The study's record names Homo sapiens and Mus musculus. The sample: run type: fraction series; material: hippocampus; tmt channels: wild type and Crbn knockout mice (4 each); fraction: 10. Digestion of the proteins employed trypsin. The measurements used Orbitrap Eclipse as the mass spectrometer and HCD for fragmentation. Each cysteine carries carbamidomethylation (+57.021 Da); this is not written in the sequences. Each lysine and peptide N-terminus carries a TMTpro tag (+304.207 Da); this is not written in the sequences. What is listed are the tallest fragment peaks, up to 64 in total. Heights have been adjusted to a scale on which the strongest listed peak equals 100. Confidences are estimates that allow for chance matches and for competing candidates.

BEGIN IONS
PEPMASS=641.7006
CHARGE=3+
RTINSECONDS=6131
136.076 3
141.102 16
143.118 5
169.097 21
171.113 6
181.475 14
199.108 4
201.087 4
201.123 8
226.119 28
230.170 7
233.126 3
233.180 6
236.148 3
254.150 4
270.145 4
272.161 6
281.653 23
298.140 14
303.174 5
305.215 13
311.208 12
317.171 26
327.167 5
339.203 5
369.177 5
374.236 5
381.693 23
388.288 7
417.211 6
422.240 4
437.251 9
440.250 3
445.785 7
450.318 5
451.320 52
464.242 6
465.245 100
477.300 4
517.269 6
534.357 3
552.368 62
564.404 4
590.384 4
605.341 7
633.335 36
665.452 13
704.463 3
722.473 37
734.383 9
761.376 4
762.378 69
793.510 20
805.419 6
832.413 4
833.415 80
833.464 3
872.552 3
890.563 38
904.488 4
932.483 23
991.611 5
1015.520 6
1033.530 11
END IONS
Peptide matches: {"CPAEAVTPAGLTK": "99%"}
Elemental formula: C72[13C]14H145N17[15N]4O25S
Bonds covered: 11 of 12
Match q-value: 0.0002
Protein's organism: Mus musculus
Measured neutral mass: 1922.080 Da
Stretches of unproven order: P2-A3
Fragment matches: y(1) = 451.320 | y(2) = 552.368 | y(3) = 665.452 | y(4) = 722.473 | y(5) = 793.510 | y(6) = 890.563 | y(6)++ = 445.785 | y(7) = 991.611 | b(1) = 465.245 | b(3) = 633.335 | b(4) = 762.378 | b(5) = 833.415 | b(6) = 932.483 | b(7) = 1033.530 | y(2)-H2O = 534.357 | y(4)-H2O = 704.463 | y(6)-H2O = 872.552 | b(7)-H2O = 1015.520 | a(1) = 437.251 | a(3) = 605.341 | a(4) = 734.383 | a(5) = 805.419 | a(6) = 904.488 | internal PA-CO = 141.102 | internal AV-CO = 143.118 | internal PA = 169.097 | internal AV = 171.113 | internal TP = 199.108 | internal AE = 201.087 | internal VT = 201.123 | internal PAG = 226.119 | internal AVT-H2O = 254.150 | internal TPA = 270.145 | internal AVT = 272.161 | internal PAE = 298.140 | internal TPAG = 327.167 | internal PAGL = 339.203 | internal PAEA = 369.177 | internal PAGLT = 440.250 | intact tag = 305.215